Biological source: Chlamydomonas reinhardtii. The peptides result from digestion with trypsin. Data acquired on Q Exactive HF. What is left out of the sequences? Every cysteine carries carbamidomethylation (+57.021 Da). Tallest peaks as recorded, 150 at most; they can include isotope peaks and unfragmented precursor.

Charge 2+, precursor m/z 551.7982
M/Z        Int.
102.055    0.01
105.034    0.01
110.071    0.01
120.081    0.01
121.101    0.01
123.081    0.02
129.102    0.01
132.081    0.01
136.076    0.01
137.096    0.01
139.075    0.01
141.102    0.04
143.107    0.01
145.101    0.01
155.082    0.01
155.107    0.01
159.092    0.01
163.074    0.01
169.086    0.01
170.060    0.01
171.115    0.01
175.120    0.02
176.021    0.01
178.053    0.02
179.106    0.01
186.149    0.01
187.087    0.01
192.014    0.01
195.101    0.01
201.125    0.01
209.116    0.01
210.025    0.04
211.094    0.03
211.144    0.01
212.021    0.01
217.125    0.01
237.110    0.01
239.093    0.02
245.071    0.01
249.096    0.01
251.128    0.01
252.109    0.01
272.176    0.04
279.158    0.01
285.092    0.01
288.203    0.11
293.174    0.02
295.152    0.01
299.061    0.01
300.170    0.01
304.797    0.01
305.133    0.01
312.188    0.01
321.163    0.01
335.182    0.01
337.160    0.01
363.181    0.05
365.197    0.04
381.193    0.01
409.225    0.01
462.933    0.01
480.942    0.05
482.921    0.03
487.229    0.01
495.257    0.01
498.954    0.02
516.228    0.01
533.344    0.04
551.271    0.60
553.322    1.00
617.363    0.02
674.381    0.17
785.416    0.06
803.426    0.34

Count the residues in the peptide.
Residues: 9.

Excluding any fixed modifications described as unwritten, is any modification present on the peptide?
Modifications to report: none.

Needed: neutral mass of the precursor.
Taking the proton mass 1.00728 off the m/z and then multiplying by 2 gives 1101.582 Da.

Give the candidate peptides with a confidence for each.
LWEGLTDIR, 0.99

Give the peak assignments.
175.12 = y1 | 288.20 = y2 | 617.36 = y5 | 674.38 = y6 | 803.43 = y7 | 495.26 = y8++ | 300.17 = b2 | 785.42 = y7-H2O | 272.18 = a2 | 171.12 = int(GL) | 102.06 = Imm-E | 159.09 = Imm-W